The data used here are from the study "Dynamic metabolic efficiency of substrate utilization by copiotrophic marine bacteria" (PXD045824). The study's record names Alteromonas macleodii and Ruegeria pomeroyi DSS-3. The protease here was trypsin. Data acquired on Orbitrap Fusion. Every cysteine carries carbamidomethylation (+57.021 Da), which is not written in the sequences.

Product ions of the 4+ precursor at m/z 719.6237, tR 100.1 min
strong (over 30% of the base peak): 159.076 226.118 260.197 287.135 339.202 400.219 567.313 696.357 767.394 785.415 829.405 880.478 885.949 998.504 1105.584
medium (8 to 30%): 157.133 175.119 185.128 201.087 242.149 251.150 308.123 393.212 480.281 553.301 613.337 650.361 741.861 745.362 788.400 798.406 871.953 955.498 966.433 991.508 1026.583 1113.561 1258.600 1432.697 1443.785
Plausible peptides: {"SAQLIHTGFAGPDHPQLPQLAESGYLK": "high, 99%"}
Modified residues: none | Precursor error: -0.3 ppm | Backbone bonds with an ion: 15 of 26 | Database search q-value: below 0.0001 | From protein: PUA domain-containing protein (SPO2520, Q5LQH0) | Observed mass: 2874.466 Da | Residues whose order the peaks leave open: S1-A2, T7-F9, A10-H14, P15-Q16, P18-Q19, G24-Y25, L26-K27
Assigned peaks: 157.133: LA-CO internal; 159.076: b_2; 185.128: LA internal; 201.087: AE internal; 226.118: PQ internal; 242.149: QL internal; 251.150: IH internal; 260.197: y_2; 287.135: b_3; 308.123: SGY internal; 339.202: PQL internal; 400.219: b_4; 480.281: y_4; 553.301: y_10(2+); 567.313: y_5; 650.361: b_6; 696.357: y_6; 767.394: y_7; 788.400: y_22(3+); 829.405: b_16(2+); 880.478: y_8; 885.949: b_17(2+); 955.498: b_9; 991.508: y_9-NH3; 998.504: b_19(2+); 1105.584: y_10; 1113.561: y_21(2+); 1432.697: b_14; 1443.785: y_13